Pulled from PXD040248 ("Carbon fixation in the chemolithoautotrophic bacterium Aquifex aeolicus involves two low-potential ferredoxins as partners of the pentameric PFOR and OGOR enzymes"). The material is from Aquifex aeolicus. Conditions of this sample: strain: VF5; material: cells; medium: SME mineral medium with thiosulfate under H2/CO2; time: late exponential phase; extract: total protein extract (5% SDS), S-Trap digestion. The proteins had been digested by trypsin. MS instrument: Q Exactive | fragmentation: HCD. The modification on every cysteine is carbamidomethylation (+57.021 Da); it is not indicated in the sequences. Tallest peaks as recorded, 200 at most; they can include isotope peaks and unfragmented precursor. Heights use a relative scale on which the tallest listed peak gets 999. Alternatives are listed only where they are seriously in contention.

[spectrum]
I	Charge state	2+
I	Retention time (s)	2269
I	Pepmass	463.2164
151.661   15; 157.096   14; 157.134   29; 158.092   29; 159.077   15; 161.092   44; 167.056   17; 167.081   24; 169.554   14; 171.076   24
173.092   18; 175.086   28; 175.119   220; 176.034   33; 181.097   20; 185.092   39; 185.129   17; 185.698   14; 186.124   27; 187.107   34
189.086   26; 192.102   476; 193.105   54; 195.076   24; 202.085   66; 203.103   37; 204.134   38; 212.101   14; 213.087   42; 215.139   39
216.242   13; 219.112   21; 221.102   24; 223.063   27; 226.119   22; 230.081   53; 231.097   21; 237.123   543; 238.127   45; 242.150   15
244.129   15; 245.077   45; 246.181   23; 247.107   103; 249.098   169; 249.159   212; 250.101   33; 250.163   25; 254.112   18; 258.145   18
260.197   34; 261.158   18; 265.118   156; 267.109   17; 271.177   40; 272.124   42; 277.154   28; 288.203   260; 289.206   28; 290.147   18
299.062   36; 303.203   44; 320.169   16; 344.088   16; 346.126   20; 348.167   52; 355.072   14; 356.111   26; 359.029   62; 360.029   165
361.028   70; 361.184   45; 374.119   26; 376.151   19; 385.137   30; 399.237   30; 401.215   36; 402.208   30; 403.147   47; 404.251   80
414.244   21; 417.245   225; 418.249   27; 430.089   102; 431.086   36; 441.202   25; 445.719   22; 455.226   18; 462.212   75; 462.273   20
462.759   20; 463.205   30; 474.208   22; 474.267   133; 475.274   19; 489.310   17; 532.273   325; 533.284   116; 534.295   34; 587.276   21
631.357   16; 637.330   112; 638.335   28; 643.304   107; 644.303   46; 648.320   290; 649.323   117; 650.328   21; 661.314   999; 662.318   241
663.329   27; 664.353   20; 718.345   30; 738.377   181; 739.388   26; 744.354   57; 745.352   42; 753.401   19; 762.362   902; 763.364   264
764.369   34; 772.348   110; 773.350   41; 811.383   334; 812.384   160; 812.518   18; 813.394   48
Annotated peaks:
ion	m/z
y1	175.119
y2	288.203
y3	417.245
y4	532.273
y5	661.314
y6	762.362
b2	265.118
y1-NH3	158.092
y2-NH3	271.177
y3-H2O	399.237
y5-H2O	643.304
y6-H2O	744.354
b2-H2O	247.107
b3-H2O	376.151
a2	237.123
int(TE-CO)	203.103
int(TE-H2O)	213.087
int(TE)	231.097
int(ED)	245.077
int(TED)	346.126
int(EDE-H2O)	356.111
int(EDE)	374.119
a2 13C	238.127
y2 13C	289.206
y3 13C	418.249
y5-H2O 13C	644.303
y5 13C	662.318
y6-H2O 13C	745.352
y6 13C	763.364
y6 13C2	764.369
Ranking: {"YTEDEIR": "99%"}
Backbone bonds with an ion: 6 of 6
Species: Aquifex aeolicus
Probably co-isolated: IYDETGVK/2 at m/z 462.74, with y2 246.181, b2 277.154, y3 303.203, y4 404.251, y6 648.320, y7 811.383